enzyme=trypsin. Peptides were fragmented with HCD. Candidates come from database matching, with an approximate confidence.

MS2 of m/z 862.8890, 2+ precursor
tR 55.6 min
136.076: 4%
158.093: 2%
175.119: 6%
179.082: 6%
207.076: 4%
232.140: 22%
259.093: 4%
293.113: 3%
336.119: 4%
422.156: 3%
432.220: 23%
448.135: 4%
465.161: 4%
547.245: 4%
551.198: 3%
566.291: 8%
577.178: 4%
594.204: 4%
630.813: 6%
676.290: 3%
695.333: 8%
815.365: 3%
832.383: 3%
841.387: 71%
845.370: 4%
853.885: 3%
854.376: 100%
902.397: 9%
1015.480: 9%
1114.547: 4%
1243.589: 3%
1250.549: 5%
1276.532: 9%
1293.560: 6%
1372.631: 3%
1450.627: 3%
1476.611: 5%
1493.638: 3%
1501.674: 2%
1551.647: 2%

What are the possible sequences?
1. (carb)-YEEEVLSREDAEGR: 99%

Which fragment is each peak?
854.376 p-NH3++, 432.220 y4, 232.140 y2, 902.397 y8-NH3, 1015.480 y9-NH3, 1276.532 b10-NH3, 566.291 y10++, 695.333 y12++, 630.813 y11++, 1293.560 b10, 175.119 y1, 179.082 a1, 1476.611 b12-NH3, 259.093 int EE, 594.204 b4, 465.161 b3, 207.076 b1, 1114.547 y10-NH3, 547.245 y5, 336.119 b2, 136.076 Y immonium, 676.290 y6, 1372.631 y12-NH3, 815.365 y7-NH3, 1493.638 b12, 832.383 y7, 853.885 p-H2O++, 1243.589 y11-NH3, 158.093 y1-NH3, 1501.674 y13-NH3